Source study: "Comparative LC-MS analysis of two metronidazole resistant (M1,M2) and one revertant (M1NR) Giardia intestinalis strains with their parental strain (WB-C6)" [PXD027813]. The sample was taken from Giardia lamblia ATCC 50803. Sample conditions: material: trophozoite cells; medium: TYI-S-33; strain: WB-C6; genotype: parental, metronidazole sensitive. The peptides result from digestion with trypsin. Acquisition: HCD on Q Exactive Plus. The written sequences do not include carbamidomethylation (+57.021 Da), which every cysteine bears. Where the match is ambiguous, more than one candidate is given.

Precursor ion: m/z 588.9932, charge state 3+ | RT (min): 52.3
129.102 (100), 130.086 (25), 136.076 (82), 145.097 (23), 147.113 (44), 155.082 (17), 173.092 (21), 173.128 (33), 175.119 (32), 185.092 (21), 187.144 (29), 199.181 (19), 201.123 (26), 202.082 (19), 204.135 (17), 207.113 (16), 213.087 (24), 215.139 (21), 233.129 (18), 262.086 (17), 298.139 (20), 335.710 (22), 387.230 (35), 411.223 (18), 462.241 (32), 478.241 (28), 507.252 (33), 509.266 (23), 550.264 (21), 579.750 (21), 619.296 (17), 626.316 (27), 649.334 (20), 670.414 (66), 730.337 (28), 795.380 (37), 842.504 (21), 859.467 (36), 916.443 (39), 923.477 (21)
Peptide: KFLHANPDTAPAELLK
Confidence: 90%
Other candidates: none found
Mods: none
Molecular formula: C81H129N21O23
Explained intensity: 34%
Protein's organism: Giardia intestinalis
Precursor neutral mass: 1763.958 Da
Stretches of unproven order: K1-D8, T9-A10, P11-E13
Fragment annotation:
m/z 147.113: y1
m/z 187.144: y3++
m/z 670.414: y6
m/z 335.710: y6++
m/z 842.504: y8
m/z 923.477: b8
m/z 462.241: b8++
m/z 129.102: y1-H2O
m/z 130.086: y1-NH3
m/z 298.139: internal PAE
m/z 411.223: internal PAEL
Probably co-isolated: SNDPLVDYPR/2 at m/z 588.29, with y1 175.119, b2 202.082, y4 550.264, b6 626.316, y5 649.334, y7 859.467